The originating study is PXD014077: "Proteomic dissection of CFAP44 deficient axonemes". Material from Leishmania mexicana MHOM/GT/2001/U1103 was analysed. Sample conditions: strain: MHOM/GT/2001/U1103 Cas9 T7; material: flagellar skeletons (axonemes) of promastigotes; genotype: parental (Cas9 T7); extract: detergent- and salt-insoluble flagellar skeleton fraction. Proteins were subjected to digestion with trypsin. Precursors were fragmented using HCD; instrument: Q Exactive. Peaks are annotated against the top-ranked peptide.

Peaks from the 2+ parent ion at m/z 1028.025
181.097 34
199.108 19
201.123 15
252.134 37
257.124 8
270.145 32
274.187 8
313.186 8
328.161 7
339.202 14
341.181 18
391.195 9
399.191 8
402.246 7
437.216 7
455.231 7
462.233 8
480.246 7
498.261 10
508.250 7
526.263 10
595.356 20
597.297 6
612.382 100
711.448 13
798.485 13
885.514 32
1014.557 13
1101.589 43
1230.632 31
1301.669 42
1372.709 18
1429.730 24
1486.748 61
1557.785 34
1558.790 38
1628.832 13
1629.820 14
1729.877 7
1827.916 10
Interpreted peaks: y2 +VR = 274.187, y3 +Q = 402.246, y5 +PL = 612.382, y6 +V = 711.448, y7 +S = 798.485, y8 +S = 885.514, y9 +E = 1014.557, y10 +S = 1101.589, y11 +E = 1230.632, y12 +A = 1301.669, y13 +A = 1372.709, y14 +G = 1429.730, y15 +G = 1486.748, y16 +A = 1557.785, y17 +A = 1628.832, y18 +T = 1729.877, b5 = 498.261, y5-NH3 = 595.356, b5-H2O = 480.246, a2 = 201.123, internal PT-H2O = 181.097, internal PT = 199.108, internal PTA-H2O = 252.134, internal AAGG = 257.124, internal PTA = 270.145, internal PLQ = 339.202, internal PTAA = 341.181, y16 M+1 = 1558.790
Proposed sequence: EVPTAAGGAAESESSVPLQVR (confident, 99%)
Modifications: none
Chemical formula: C86H143N25O33
Intensity explained: 87%
Backbone bonds with an ion: 16 of 20
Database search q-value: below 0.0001
Protein match: Uncharacterized protein (LMXM_05_0260, E9AKD1)
Protein's organism: Leishmania mexicana
Order taken from the database: E1-P3, P17-L18, V20-R21